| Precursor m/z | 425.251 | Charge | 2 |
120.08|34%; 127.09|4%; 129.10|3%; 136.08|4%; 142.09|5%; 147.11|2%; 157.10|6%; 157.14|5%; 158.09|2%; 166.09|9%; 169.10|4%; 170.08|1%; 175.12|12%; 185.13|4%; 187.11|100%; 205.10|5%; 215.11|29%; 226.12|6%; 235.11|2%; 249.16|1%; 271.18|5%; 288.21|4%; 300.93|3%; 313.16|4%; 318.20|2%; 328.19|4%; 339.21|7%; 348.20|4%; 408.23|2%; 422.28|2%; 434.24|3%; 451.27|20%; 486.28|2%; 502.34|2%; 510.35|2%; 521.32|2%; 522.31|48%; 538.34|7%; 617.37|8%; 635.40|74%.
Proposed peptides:
  DVLAYLR	99%
Calculated mass: 848.4756 Da | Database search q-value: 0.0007 | Taxon: Carnobacterium divergens | Neutral mass: 848.487 Da | Stretches of unproven order: D1-V2
Peak assignments: imm(Y) at 136.08, internal-LA-CO at 157.14, y1-NH3 at 158.09, y1 at 175.12, internal-LA at 185.13, a2 at 187.11, b2 at 215.11, internal-AY at 235.11, y2-NH3 at 271.18, y2 at 288.21, y5^2 at 318.20, b3 at 328.19, internal-LAY at 348.20, y3-NH3 at 434.24, y3 at 451.27, y4 at 522.31, y5 at 635.40

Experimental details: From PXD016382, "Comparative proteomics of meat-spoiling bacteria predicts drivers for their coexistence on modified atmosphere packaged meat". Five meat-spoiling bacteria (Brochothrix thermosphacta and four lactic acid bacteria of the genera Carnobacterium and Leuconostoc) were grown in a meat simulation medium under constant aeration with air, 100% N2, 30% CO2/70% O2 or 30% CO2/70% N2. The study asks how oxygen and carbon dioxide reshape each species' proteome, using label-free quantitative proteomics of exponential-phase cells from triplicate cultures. Recorded for this sample: material: bacterial cells; medium: meat simulation medium; time: exponential growth phase. Enzymatic digestion was performed using trypsin. Recorded with HCD fragmentation (instrument: Q Exactive HF-X).